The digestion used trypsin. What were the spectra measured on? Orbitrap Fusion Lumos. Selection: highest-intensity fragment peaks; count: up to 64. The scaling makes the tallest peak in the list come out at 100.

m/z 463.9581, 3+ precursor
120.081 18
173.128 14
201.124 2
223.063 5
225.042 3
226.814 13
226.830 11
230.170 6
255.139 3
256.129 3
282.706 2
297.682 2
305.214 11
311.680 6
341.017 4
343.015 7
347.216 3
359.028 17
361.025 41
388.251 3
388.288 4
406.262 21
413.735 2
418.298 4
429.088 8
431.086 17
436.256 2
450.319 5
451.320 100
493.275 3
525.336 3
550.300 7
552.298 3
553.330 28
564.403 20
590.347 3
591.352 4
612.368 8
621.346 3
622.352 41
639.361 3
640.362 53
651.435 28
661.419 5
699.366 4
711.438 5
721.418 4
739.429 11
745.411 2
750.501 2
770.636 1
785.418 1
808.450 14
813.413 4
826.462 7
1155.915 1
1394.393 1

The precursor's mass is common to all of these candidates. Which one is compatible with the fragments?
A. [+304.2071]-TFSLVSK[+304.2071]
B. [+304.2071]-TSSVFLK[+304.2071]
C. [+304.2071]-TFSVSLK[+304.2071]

C; [+304.2071]-TFSVSLK[+304.2071]. Count the b and y ions that match: 5 for A, 5 for B and 10 for C.

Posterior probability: 99%
Peak annotations: 120.081 = imm. F; 173.128 = int(SL-CO); 201.124 = int(SL); 282.706 = y2^2; 305.214 = cleaved tag; 406.262 = b1; 451.320 = y1; 525.336 = a2; 553.330 = b2; 564.403 = y2; 612.368 = a3; 622.352 = b3-H2O; 640.362 = b3; 651.435 = y3; 711.438 = a4; 721.418 = b4-H2O; 739.429 = b4; 750.501 = y4; 808.450 = b5-H2O; 826.462 = b5